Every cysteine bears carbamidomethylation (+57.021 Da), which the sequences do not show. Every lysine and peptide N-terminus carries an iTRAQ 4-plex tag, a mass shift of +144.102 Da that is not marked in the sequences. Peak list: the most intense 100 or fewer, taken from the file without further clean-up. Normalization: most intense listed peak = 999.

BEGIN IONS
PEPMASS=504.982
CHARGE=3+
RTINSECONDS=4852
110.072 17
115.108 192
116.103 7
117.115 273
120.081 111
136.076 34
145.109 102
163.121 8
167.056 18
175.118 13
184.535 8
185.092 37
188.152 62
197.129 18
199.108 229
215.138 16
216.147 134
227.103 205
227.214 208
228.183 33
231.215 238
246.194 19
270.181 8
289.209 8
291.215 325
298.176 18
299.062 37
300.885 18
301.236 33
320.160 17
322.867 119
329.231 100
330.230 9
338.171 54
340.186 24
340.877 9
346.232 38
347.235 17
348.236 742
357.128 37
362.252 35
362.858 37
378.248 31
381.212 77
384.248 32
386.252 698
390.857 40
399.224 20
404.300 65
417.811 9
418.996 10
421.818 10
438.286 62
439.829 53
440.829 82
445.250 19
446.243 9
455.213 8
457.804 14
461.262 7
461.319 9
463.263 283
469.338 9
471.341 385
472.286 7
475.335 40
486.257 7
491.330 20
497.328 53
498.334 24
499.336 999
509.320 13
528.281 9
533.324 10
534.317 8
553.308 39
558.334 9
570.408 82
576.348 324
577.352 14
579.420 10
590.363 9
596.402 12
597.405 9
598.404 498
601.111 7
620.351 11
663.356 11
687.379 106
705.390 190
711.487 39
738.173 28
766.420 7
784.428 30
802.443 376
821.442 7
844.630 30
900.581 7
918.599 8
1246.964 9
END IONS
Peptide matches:
1. AIGLVIPELN[Deamidated]GK, 99%
Elemental formula: C64[13C]6H121N15[15N]2O19
Cleavages seen: 11 of 11
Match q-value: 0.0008
Peaks accounted for: reporter at 115.108, reporter at 116.103, reporter at 117.115, tag ion at 145.109, a1 at 188.152, internal-PE-28 at 199.108, b1 at 216.147, internal-PE at 227.103, internal-GLV at 270.181, y1 at 291.215, a2 at 301.236, b2 at 329.231, internal-IPE at 340.186, y2 at 348.236, b3 at 386.252, y3-18 at 445.250, internal-PELN[Deamidated] at 455.213, y3 at 463.263, a4 at 471.341, b4 at 499.336, y4-18 at 558.334, a5 at 570.408, y4 at 576.348, y4+i at 577.352, b5 at 598.404, y5-18 at 687.379, y5 at 705.390, b6 at 711.487, y6-18 at 784.428, y6 at 802.443

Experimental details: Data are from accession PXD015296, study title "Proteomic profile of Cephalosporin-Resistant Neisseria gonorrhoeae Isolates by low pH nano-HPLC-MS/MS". The sample material stems from Neisseria gonorrhoeae. The sample: material: cells; medium: GC agar; time: 20 h growth; extract: whole-cell lysate, tryptic peptides; itraq channels: reference strain ATCC 49226 (114) and three cephalosporin-resistant clinical isolates (115, 116, 117). Proteolytic enzyme: trypsin. The instrument used was Q Exactive.